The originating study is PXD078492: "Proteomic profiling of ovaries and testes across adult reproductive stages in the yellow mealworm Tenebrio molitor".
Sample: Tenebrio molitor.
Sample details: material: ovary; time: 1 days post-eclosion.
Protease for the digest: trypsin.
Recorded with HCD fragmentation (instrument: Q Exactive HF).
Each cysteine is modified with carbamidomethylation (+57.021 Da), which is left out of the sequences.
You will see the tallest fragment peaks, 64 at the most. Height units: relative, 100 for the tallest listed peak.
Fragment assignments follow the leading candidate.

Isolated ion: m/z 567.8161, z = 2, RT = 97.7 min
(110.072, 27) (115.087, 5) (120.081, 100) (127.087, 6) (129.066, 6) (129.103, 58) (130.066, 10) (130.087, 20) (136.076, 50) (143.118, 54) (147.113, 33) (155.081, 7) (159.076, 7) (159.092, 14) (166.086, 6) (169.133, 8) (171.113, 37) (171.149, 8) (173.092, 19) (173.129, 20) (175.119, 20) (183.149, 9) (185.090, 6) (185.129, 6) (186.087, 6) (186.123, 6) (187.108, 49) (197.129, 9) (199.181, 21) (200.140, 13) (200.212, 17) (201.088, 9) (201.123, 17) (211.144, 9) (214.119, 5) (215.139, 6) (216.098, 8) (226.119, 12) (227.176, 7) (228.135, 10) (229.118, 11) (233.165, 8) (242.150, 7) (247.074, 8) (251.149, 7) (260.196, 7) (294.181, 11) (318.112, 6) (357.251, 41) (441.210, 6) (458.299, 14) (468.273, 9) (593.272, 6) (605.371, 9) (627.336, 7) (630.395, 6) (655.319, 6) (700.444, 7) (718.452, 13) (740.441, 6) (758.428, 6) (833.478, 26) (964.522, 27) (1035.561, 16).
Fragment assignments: 147.113 [y1]; 260.196 [y2]; 357.251 [y3]; 458.299 [y4]; 605.371 [y5]; 718.452 [y6]; 833.478 [y7]; 964.522 [y8]; 1035.561 [y9]; 171.113 [b2]; 129.103 [y1-H2O]; 130.087 [y1-NH3]; 294.181 [y5-H2O 2+]; 700.444 [y6-H2O]; 143.118 [a2]; 183.149 [int(PI-CO)]; 201.123 [int(DL-CO)]; 211.144 [int(PI)]; 229.118 [int(DL)]; 247.074 [int(MD)]; 318.112 [int(AMD)]; 120.081 [imm(F)]
Best hit: VAMDLFTPIK (almost certain, 99%)
Modifications: none
Error: +1.9 ppm
Explained intensity: 53%
Cleavages seen: 9 of 9
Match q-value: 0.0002
Protein: N-acetylneuraminate lyase (GEV33_004744, A0A8J6LFD9)
Organism: Tenebrio molitor
Order taken from the database: none